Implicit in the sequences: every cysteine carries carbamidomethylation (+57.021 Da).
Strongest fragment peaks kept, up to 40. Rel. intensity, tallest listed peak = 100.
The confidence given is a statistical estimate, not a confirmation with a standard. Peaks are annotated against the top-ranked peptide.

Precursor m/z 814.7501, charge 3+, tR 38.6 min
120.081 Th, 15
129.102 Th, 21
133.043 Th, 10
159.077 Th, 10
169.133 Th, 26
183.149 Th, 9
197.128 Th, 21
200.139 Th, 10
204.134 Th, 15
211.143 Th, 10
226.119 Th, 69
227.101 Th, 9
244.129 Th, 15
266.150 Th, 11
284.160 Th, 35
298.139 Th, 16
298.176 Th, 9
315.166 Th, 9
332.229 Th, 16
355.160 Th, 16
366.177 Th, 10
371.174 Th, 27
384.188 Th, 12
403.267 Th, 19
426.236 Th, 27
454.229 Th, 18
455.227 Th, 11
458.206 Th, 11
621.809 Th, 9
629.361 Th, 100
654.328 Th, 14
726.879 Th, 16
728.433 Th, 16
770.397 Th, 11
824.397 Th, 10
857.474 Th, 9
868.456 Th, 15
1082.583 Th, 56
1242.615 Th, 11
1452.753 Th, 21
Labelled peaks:
y2 204.134
y3 332.229
y4 403.267
y6 629.361
y7 728.433
y8 857.474
y10 1082.583
y11 1242.615
y11^2 621.809
y13 1452.753
y13^2 726.879
y14^2 770.397
y16^2 868.456
b3 244.129
b4 315.166
y1-H2O 129.102
b3-H2O 226.119
b5-H2O 384.188
b6-H2O 455.227
int AS 159.077
int PV-CO 169.133
int PL-CO 183.149
int PV 197.128
int AK 200.139
int PL 211.143
int PE 227.101
int PVS-H2O 266.150
int PVS 284.160
int PEA 298.139
int SPL 298.176
int PQE 355.160
int PLC 371.174
int PEAK 426.236
int PQEV 454.229
int SPLC 458.206
int PVSPLC 654.328
immonium F 120.081
immonium C(cam) 133.043
Best candidate: GSVASASFPVSPLCPQEVPEAKGK (confidence 99%)
PTMs: only the fixed ones | Elemental formula: C107H172N28O35S | Monoisotopic mass: 2441.2261 Da | Explained intensity: 97% | Bonds covered: 13 of 23

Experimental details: The sample: run type: standard. The fragments were produced by HCD. No biological sample was used; the peptides were synthesised.